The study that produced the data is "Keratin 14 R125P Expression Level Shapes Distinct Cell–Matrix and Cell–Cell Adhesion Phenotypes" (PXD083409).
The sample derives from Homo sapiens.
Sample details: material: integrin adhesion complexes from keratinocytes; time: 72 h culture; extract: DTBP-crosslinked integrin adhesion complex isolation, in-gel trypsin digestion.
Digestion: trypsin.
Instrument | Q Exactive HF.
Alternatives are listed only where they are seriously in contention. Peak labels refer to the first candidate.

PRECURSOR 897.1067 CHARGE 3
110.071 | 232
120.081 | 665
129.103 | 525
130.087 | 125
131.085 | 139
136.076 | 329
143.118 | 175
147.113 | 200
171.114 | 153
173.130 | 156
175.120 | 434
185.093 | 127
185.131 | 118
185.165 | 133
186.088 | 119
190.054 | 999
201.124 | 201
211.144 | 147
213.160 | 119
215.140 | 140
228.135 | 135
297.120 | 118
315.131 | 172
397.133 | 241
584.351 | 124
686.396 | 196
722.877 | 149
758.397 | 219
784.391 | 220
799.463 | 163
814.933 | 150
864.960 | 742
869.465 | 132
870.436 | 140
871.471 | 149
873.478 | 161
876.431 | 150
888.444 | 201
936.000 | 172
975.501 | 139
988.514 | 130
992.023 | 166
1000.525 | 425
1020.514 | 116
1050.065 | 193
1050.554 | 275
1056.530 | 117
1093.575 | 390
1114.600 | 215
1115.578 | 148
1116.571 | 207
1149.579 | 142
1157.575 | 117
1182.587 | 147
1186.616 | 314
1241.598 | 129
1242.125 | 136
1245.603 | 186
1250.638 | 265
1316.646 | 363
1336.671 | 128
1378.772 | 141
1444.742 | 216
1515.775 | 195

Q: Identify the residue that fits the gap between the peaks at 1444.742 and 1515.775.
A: The step is 71.033; alanine (A) has residue mass 71.037 and matches it.

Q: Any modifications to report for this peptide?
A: Yes, acetylation on the N-terminus and oxidation on M1.

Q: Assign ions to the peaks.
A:
- 175.120: y1
- 873.478: y7
- 988.514: y8
- 1116.571: y9
- 1245.603: y10
- 1316.646: y11
- 1444.742: y12
- 722.877: y12^2
- 1515.775: y13
- 758.397: y13^2
- 814.933: y14^2
- 871.471: y15^2
- 936.000: y16^2
- 1000.525: y17^2
- 1050.065: y18^2
- 1093.575: y19^2
- 1250.638: y22^2
- 190.054: b1
- 992.023: y17-NH3^2
- 1242.125: y22-NH3^2
- 297.120: internal EGQ-H2O
- 315.131: internal EGQ

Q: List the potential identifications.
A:
#1 [Acetyl]-M[Oxidation]EGQSVEELLAKAEQDEAEKLQR (secure)

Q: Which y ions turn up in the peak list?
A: y1, y7, y8, y9, y10, y11, y12, y13, y14, y15, y16, y17, y18, y19 and y22.